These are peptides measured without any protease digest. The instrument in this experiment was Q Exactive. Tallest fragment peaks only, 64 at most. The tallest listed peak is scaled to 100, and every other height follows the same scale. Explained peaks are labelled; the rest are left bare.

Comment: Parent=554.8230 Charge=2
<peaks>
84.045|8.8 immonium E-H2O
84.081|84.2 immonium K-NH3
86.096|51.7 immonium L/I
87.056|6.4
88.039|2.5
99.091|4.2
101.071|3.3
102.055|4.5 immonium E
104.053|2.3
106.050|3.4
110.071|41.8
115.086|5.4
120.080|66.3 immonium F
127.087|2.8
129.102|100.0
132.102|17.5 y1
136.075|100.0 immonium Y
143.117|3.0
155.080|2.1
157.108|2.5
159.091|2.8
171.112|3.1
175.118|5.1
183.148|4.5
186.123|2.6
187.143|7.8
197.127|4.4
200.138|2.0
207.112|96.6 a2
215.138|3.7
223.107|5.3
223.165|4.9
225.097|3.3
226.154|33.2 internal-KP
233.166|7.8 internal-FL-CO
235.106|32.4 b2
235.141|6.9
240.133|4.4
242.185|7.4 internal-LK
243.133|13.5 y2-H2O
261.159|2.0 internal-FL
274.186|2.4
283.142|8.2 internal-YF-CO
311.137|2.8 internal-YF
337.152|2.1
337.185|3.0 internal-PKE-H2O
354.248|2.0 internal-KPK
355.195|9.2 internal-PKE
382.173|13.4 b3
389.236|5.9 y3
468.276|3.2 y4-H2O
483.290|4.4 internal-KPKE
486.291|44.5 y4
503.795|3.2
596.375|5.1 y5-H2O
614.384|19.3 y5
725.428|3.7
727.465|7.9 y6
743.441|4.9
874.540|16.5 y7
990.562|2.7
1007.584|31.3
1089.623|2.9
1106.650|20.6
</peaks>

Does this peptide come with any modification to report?
No.

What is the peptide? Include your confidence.
#1 AYFLKPKEL, probability 99%